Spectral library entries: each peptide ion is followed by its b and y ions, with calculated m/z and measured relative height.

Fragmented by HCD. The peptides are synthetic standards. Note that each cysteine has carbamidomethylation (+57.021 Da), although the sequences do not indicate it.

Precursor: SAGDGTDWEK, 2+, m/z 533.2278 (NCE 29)
- 147.113 6 y1
- 159.076 52 b2
- 216.098 10 b3
- 276.155 5 y2
- 331.125 5 b4
- 425.682 1 y7++
- 454.193 1 y8++
- 462.235 10 y3
- 489.712 2 y9++
- 577.262 7 y4
- 604.221 2 b7
- 678.309 5 y5
- 735.331 29 y6
- 850.358 15 y7
- 907.379 100 y8
- 978.416 5 y9

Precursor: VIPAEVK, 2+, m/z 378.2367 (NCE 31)
- 147.113 14 y1
- 213.160 18 b2
- 246.181 26 y2
- 272.160 54 y5++
- 375.224 10 y3
- 446.261 24 y4
- 543.314 100 y5
- 656.398 2 y6

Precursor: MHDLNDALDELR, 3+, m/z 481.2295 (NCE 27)
- 175.119 6 y1
- 266.640 1 y4++
- 269.107 9 b2
- 288.203 18 y2
- 306.134 4 b5++
- 323.182 6 y5++
- 363.647 17 b6++
- 384.134 8 b3
- 399.166 3 b7++
- 417.246 22 y3
- 497.218 6 b4
- 532.273 100 y4
- 611.261 9 b5
- 645.357 72 y5
- 716.394 6 y6
- 726.288 47 b6
- 797.325 38 b7
- 831.421 3 y7

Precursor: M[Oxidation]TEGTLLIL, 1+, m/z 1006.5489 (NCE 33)
- 245.186 9 y2
- 249.090 100 b2
- 378.133 53 b3
- 435.154 31 b4
- 536.202 60 b5
- 649.286 80 b6
- 762.370 65 b7
- 875.454 9 b8

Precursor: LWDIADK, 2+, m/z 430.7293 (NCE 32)
- 147.113 28 y1
- 262.140 52 y2
- 300.171 14 b2
- 333.177 69 y3
- 415.198 21 b3
- 446.261 40 y4
- 561.288 100 y5
- 747.367 61 y6

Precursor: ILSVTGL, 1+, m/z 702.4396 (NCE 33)
- 132.102 7 y1
- 189.123 16 y2
- 227.175 100 b2
- 290.171 85 y3
- 314.207 93 b3
- 389.239 11 y4
- 413.276 7 b4
- 476.271 11 y5
- 514.324 11 b5
- 571.345 5 b6
- 589.356 4 y6

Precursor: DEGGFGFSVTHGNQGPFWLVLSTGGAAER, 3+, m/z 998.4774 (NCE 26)
- 175.119 3 y1
- 245.077 3 b2
- 304.162 2 y2
- 359.120 7 b4
- 375.199 3 y3
- 446.236 3 y4
- 503.257 17 y5
- 506.188 4 b5
- 560.279 52 y6
- 661.326 46 y7
- 748.358 100 y8
- 794.345 2 b16++
- 861.442 99 y9
- 867.879 13 b17++
- 960.511 79 y10
- 960.919 25 b18++
- 999.003 45 y19++
- 1017.461 29 b19++
- 1049.527 3 y20++
- 1066.995 10 b20++
- 1073.595 37 y11
- 1123.537 7 b21++
- 1142.577 3 y22++
- 1244.622 10 y24++
- 1259.674 13 y12
- 1433.608 8 b14
- 1490.630 8 b15

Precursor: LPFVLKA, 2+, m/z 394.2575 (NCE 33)
- 211.144 18 b2
- 218.150 59 y2
- 331.234 42 y3
- 337.715 100 y6++
- 358.213 11 b3
- 430.302 32 y4
- 457.281 28 b4
- 577.371 50 y5
- 674.424 23 y6

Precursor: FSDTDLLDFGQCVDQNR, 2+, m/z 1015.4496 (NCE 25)
- 175.119 15 y1
- 235.108 5 b2
- 289.162 13 y2
- 350.135 5 b3
- 417.220 17 y3
- 451.182 10 b4
- 532.247 32 y4
- 566.209 19 b5
- 631.316 8 y5
- 679.293 27 b6
- 791.346 30 y6
- 792.377 22 b7
- 840.886 4 y14++
- 907.404 22 b8
- 919.405 14 y7
- 976.427 76 y8
- 1054.473 14 b9
- 1111.494 3 b10
- 1123.495 53 y9
- 1238.522 100 y10
- 1351.606 47 y11
- 1399.583 3 b12
- 1464.690 20 y12
- 1498.652 2 b13
- 1579.717 8 y13
- 1613.679 3 b14

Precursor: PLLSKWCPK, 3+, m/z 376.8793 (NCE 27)
- 147.113 17 y1
- 211.144 57 b2
- 244.166 69 y2
- 270.181 4 b5++
- 295.641 5 y4++
- 324.228 15 b3
- 359.689 24 y5++
- 363.221 3 b6++
- 403.205 59 y6++
- 404.196 57 y3
- 411.260 11 b4
- 443.236 7 b7++
- 459.747 99 y7++
- 491.763 2 b8++
- 516.289 78 y8++
- 539.355 3 b5
- 590.276 87 y4
- 718.370 29 y5
- 805.403 100 y6
- 885.465 3 b7
- 918.487 11 y7

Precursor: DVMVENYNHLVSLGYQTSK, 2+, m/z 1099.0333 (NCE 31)
- 147.113 16 y1
- 215.103 73 b2
- 234.145 34 y2
- 335.193 53 y3
- 346.143 100 b3
- 445.212 31 b4
- 463.251 27 y4
- 574.254 14 b5
- 626.314 18 y5
- 683.336 62 y6
- 688.297 8 b6
- 796.420 24 y7
- 812.410 17 y14++
- 851.360 16 b7
- 867.911 4 b15++
- 876.931 17 y15++
- 883.452 90 y8
- 926.465 7 y16++
- 982.520 53 y9
- 991.986 12 y17++
- 1041.520 3 y18++
- 1095.604 31 y10
- 1102.462 30 b9
- 1215.546 27 b10
- 1232.663 20 y11
- 1314.615 31 b11
- 1346.706 22 y12
- 1401.647 8 b12
- 1509.770 11 y13
- 1571.752 8 b14
- 1623.812 11 y14
- 1734.816 2 b15
- 1752.855 8 y15